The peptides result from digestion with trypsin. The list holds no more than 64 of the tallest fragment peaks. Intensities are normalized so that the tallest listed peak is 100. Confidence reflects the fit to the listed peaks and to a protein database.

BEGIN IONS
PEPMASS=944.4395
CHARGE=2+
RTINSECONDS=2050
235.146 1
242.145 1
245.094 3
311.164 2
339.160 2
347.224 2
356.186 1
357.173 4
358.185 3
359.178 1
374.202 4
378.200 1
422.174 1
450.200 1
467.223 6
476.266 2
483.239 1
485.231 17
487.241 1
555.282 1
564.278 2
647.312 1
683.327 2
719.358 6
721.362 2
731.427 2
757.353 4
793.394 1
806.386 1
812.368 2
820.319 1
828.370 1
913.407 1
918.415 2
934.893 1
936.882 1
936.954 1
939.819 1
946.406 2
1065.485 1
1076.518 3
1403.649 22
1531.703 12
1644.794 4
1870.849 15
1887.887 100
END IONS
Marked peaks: 347.224 is y3, 476.266 is y4, 719.358 is y6, 1076.518 is y9, 1403.649 is y12, 1531.703 is y13, 1644.794 is y14, 357.173 is b3, 485.231 is b4, 683.327 is b6, 812.368 is b7, 757.353 is y13-H2O++, 339.160 is b3-H2O, 467.223 is b4-H2O, 564.278 is b5-H2O
Plausible peptides:
1) ENIQPTEEEVNEEISK: 0.99
Elemental formula: C78H126N20O34 | Mass error: -5.3 ppm | Share of listed intensity explained: 36% | Bonds covered: 8 of 15 | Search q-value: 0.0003 | Observed mass: 1886.864 Da | Specificity: one end was not made by the enzyme